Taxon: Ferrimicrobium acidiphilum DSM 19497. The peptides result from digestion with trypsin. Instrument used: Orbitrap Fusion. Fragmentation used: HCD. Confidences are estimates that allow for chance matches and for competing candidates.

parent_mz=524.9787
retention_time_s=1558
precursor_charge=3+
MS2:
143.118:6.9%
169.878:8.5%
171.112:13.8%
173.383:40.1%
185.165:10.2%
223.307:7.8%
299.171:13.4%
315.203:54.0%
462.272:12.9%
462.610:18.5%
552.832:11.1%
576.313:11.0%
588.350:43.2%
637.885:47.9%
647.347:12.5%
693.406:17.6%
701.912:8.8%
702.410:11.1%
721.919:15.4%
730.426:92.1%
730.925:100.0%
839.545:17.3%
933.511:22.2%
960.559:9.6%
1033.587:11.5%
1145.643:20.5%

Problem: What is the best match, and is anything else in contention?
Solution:
1. IGQVAAGHGVIAAIPAK, very high

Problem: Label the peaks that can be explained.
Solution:
143.118,a2+
171.112,b2+
299.171,b3+
315.203,y3+
552.832,y12++
588.350,y13++
637.885,y14++
693.406,y15-NH3++
701.912,y15++
702.410,y15++ isotope
721.919,y16-NH3++
730.426,y16++
730.925,y16++ isotope
839.545,y9+
1145.643,b13+

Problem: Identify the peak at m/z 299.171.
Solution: The peak at m/z 299.171 is the ion b3+, which here means the first 3 residues (IGQ), charge 1+.

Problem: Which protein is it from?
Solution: tRNA N6-adenosine threonylcarbamoyltransferase (tsaD, A0A0D8FXS1), residues 307 to 323.

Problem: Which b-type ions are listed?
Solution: b2, b3 and b13.